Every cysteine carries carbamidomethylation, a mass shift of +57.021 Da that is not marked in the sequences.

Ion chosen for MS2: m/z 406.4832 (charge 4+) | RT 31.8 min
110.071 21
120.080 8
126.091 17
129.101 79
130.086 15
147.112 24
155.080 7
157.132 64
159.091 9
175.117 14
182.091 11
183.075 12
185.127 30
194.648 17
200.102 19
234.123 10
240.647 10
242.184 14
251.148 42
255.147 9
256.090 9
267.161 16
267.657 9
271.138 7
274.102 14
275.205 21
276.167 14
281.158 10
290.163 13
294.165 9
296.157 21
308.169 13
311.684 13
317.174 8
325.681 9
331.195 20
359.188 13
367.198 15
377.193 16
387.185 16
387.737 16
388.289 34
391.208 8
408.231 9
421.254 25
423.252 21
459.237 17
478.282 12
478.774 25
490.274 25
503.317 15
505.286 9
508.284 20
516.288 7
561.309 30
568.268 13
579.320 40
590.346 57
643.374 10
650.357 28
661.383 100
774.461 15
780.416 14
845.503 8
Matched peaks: 147.112 y1 | 275.205 y2 | 388.289 y3 | 194.648 y3^2+ | 503.317 y4 | 590.346 y5 | 661.383 y6 | 331.195 y6^2+ | 774.461 y7 | 387.737 y7^2+ | 845.503 y8 | 423.252 y8^2+ | 421.254 b3 | 508.284 b4 | 579.320 b5 | 290.163 b5^2+ | 650.357 b6 | 325.681 b6^2+ | 129.101 y1-H2O | 130.086 y1-NH3 | 643.374 y6-H2O | 478.282 y9-H2O^2+ | 478.774 y9-NH3^2+ | 490.274 b4-H2O | 561.309 b5-H2O | 281.158 b5-H2O^2+ | 157.132 int. AL-CO | 185.127 int. AL | 200.102 int. AQ | 242.184 int. LK | 256.090 int. ASD-H2O | 271.138 int. AAQ | 274.102 int. ASD | 387.185 int. LASD | 110.071 immonium H
Sequence: [+42.0106]-LHKSAAQALASDLKK
Confidence in the match: 0.95
Mods: acetylation on the N-terminus
Mass error: -7.0 ppm
Matched intensity: 70%
Backbone bonds with an ion: 12 of 14
Taxon: Homo sapiens
Neutral mass: 1621.904 Da
Residues whose order the peaks leave open: L1-K3

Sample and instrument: The origin of the sample is Homo sapiens. Digest: trypsin. Fragmentation was carried out by HCD.